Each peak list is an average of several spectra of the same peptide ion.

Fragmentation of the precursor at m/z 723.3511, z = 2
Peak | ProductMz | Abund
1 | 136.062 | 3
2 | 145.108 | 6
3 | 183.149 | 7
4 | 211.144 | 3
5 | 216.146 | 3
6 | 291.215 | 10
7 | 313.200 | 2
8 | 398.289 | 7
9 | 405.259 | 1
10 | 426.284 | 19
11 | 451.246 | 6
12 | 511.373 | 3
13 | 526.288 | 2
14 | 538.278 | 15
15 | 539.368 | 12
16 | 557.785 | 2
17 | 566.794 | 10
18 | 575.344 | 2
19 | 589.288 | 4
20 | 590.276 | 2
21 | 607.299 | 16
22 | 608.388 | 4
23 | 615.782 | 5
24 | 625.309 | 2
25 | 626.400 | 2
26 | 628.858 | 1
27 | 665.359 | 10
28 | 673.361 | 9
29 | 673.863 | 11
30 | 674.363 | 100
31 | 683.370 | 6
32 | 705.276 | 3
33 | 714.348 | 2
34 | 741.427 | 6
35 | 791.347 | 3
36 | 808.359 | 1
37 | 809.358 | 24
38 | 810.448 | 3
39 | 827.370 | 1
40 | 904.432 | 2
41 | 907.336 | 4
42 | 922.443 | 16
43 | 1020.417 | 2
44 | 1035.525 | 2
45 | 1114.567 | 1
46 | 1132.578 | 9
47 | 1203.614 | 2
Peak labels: 291.215 y1 +K(itraq4) | 451.246 y2 +C(cam) | 538.278 y3 +S | 705.276 y4 +S(ph) | 907.336 y6 +SD | 1020.417 y7 +L | 615.782 y9(2+) +PI | 216.146 b1 +(itraq4)-A | 313.200 b2 +P | 426.284 b3 +I | 539.368 b4 +L | 626.400 b5 +S | 741.427 b6 +D | 607.299 y4-H3PO4 | 809.358 y6-H3PO4 | 922.443 y7-H3PO4 | 1035.525 y8-H3PO4 | 1132.578 y9-H3PO4 | 566.794 y9-H3PO4(2+) | 608.388 b5-H2O | 810.448 b7-H3PO4 | 398.289 a3 | 511.373 a4 | 674.363 parent-H3PO4(2+) | 714.348 parent-H2O(2+) | 183.149 internal PI-CO | 211.144 internal PI | 526.288 internal PILSD | 145.108 cleaved tag
Proposed sequence: (itraq4)-APILSDS(ph)SC(cam)K(itraq4)
Certainty: strong
Mods: an iTRAQ 4-plex tag on the N-terminus, phosphorylation on S7, carbamidomethylation on C9 and an iTRAQ 4-plex tag on K10
Molecular formula: C52[13C]6H101N14[15N]2O22PS
Matched intensity: 82%

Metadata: The sample is from Plasmodium falciparum. Fragmentation | HCD.